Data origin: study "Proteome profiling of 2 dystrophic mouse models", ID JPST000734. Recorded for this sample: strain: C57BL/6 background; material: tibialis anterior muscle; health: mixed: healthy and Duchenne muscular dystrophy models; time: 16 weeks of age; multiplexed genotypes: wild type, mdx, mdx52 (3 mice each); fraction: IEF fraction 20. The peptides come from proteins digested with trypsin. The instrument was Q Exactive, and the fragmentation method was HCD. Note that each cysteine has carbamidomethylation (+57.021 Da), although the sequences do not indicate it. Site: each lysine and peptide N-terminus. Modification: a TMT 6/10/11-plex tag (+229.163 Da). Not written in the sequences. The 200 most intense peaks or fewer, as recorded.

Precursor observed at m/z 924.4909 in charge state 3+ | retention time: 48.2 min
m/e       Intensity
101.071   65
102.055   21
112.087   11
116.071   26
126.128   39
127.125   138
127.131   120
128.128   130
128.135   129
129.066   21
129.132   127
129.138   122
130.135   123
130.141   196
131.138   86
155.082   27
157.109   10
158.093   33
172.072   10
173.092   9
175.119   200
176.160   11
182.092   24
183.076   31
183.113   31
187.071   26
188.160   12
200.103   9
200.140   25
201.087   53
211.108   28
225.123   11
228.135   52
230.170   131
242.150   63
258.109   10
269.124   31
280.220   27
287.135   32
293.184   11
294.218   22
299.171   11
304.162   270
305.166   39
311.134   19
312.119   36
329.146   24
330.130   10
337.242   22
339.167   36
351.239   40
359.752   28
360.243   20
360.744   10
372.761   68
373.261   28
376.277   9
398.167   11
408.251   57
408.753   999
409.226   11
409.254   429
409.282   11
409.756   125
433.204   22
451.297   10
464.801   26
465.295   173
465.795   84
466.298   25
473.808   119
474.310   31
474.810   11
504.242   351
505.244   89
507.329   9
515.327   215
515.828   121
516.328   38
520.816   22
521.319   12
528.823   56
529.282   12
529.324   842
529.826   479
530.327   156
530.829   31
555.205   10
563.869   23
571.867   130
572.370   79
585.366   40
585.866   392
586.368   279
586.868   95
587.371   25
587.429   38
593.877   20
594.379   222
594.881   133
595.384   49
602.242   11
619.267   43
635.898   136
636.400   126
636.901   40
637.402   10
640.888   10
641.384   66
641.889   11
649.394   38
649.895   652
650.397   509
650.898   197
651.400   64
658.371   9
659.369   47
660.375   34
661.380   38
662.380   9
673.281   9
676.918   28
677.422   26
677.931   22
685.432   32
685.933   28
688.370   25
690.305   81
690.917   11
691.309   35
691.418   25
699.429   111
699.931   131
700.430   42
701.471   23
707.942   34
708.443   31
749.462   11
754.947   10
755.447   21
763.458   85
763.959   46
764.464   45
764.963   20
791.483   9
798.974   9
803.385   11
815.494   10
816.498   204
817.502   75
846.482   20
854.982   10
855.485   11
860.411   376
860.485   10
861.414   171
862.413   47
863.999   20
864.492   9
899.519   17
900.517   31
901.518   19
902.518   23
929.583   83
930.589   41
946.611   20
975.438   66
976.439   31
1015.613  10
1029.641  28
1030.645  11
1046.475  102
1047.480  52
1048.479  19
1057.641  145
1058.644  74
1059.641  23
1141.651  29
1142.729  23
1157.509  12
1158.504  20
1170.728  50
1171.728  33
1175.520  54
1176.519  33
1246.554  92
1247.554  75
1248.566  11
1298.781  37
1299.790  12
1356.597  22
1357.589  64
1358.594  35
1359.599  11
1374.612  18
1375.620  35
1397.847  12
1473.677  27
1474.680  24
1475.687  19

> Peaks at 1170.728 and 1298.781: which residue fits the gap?
Gap 128.053: glutamine (Q), residue mass 128.059.

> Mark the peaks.
y1 (175.12), y2 (304.16), y3 (433.20), y4 (504.24), y5 (619.27), y6 (690.31), y7 (803.39), y8 (860.41), y9 (975.44), y10 (1046.48), y11 (1175.52), y12 (1246.55), y13 (1374.61), y14 (1473.68), b1 (587.43), b1++ (294.22), b2 (701.47), b2++ (351.24), b3 (816.50), b3++ (408.75), b4 (929.58), b4++ (465.30), b5 (1057.64), b5++ (529.32), b6 (1170.73), b6++ (585.87), b7 (1298.78), b7++ (649.90), b8 (1397.85), b8++ (699.43), b9++ (763.46), b10++ (798.97), y1-H2O (157.11), y1-NH3 (158.09), y2-NH3 (287.14), y5-NH3 (602.24), y6-NH3 (673.28), y11-H2O (1157.51), y13-H2O (1356.60), y13-NH3 (1357.59), b5-NH3++ (520.82), b7-H2O++ (640.89), b7-NH3++ (641.38), b8-NH3++ (690.92), b9-NH3++ (754.95), b11-NH3++ (854.98), a5 (1029.64), a6 (1142.73), internal-AE-CO (173.09), internal-AE-H2O (183.08), internal-AD (187.07), internal-QA (200.10), internal-QV-CO (200.14), internal-AE (201.09), internal-QV (228.14), internal-LQ (242.15), internal-ADA (258.11), internal-VQA (299.17), internal-QAE-H2O (311.13), internal-AEE-H2O (312.12), internal-QAE (329.15), internal-AEE (330.13), immonium Q (101.07), immonium E (102.06), immonium R-NH3 (112.09), cleaved tag (230.17), reporter ion (126.13), reporter ion (127.13), reporter ion (127.13), reporter ion (128.13), reporter ion (128.14), reporter ion (129.13), reporter ion (129.14), reporter ion (130.14), reporter ion (130.14), reporter ion (131.14), y2 iso1 (305.17), b3++ iso1 (409.25), b3++ iso2 (409.76), b4++ iso1 (465.80), b4++ iso2 (466.30), y4 iso1 (505.24), b5-NH3++ iso1 (521.32), b5++ iso1 (529.83), b5++ iso2 (530.33), b5++ iso3 (530.83), b6++ iso1 (586.37), b6++ iso2 (586.87), b6++ iso3 (587.37), b7-NH3++ iso1 (641.89), b7++ iso1 (650.40), b7++ iso2 (650.90), b7++ iso3 (651.40), y6 iso1 (691.31), b8++ iso1 (699.93), b8++ iso2 (700.43), b9++ iso1 (763.96), b9++ iso2 (764.46), b9++ iso3 (764.96), b3 iso1 (817.50), b11-NH3++ iso1 (855.49), y8 iso1 (861.41), y8 iso2 (862.41), b4 iso1 (930.59), y9 iso1 (976.44), a5 iso1 (1030.65), y10 iso1 (1047.48), y10 iso2 (1048.48), b5 iso1 (1058.64), b5 iso2 (1059.64), b6 iso1 (1171.73), y11 iso1 (1176.52), y12 iso1 (1247.55), y12 iso2 (1248.57), b7 iso1 (1299.79), y13-NH3 iso1 (1358.59), y13-NH3 iso2 (1359.60), y14 iso1 (1474.68), y14 iso2 (1475.69)

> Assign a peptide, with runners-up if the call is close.
1) KNDLQLQVQAEADGLADAEER	near certain